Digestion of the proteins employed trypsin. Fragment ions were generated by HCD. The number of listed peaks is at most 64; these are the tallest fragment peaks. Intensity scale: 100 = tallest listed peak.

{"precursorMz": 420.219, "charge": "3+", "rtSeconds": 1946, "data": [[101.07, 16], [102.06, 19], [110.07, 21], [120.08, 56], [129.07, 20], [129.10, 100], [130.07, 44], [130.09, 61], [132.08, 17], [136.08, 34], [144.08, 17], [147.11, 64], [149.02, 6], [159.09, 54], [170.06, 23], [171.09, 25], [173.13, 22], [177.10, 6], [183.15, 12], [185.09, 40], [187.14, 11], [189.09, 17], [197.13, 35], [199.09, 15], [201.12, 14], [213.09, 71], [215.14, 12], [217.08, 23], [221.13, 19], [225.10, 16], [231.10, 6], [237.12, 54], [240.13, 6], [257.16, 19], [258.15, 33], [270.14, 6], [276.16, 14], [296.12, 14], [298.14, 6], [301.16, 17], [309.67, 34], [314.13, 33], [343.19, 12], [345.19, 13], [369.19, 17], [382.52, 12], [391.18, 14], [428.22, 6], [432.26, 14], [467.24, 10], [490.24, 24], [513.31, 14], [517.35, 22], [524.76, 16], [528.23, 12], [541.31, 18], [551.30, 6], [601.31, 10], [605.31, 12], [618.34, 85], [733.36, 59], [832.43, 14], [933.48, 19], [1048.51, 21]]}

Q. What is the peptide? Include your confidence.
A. LPDTVDWREK - 0.99

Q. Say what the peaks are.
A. 102.06 is immonium E | 129.10 is y1-H2O | 130.09 is y1-NH3 | 147.11 is y1 | 159.09 is immonium W | 183.15 is a2 | 258.15 is y2-H2O | 276.16 is y2 | 296.12 is int. PDT-H2O | 301.16 is y4-NH3^2 | 309.67 is y4^2 | 314.13 is int. PDT | 382.52 is y9^3 | 432.26 is y3 | 467.24 is y7^2 | 524.76 is y8^2 | 528.23 is int. PDTVD | 601.31 is y4-NH3 | 618.34 is y4 | 733.36 is y5 | 832.43 is y6 | 933.48 is y7 | 1048.51 is y8